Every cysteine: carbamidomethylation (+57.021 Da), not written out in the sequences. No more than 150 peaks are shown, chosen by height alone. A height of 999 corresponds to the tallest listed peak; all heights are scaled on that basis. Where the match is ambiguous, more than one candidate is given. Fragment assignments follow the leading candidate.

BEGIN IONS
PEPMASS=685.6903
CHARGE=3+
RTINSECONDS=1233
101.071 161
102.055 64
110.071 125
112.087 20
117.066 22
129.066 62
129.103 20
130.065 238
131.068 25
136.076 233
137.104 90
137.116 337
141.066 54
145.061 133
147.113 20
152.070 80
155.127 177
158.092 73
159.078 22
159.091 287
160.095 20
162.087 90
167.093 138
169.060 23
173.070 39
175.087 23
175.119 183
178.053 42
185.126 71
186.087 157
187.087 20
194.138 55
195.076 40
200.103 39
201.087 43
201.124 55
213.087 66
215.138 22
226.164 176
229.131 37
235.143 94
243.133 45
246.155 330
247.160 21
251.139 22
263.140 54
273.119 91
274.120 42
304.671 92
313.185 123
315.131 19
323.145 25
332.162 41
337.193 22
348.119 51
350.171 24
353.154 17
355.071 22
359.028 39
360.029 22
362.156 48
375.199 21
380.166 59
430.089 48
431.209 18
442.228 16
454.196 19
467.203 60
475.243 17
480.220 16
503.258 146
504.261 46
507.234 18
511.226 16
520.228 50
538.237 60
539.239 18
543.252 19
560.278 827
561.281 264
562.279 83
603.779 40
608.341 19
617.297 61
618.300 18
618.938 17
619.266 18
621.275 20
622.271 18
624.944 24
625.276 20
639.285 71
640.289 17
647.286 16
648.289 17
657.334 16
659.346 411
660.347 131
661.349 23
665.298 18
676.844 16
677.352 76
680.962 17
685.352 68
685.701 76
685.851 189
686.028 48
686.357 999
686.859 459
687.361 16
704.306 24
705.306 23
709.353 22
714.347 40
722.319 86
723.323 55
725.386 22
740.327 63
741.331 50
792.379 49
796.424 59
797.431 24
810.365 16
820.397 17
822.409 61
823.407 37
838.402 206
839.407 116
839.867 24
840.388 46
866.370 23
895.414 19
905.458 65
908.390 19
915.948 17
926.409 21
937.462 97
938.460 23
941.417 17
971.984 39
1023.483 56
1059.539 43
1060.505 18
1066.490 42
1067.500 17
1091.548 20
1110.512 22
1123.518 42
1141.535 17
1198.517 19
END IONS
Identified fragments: y1 +K(+8) 155.127 | y2 +A 226.164 | y6 725.386 | y7 +A 796.424 | b8 937.462 | b9 +E 1066.490 | b10 +G 1123.518 | y1-H2O 137.116 | y3-H2O 337.193 | y16-NH3^2 905.458 | b6-NH3 677.352 | b12-NH3^2 657.334 | a2 201.124 | imm. Q 101.071 | imm. E 102.055 | y7+i 797.431 | b8+i 938.460 | b9+i 1067.500
Possible identities:
  LDELR(+10)GQDEGK(+8)AQELEAK(+8) | 0.75
Measured neutral mass: 2054.049 Da

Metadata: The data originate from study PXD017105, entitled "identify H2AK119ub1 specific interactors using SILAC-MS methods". The sample originates from Homo sapiens. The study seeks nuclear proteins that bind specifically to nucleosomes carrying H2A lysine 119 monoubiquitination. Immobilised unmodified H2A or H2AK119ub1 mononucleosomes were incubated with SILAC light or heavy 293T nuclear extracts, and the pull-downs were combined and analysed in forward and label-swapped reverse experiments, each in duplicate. For digestion, trypsin was used. The instrument in this experiment was Q Exactive; ions were fragmented by HCD.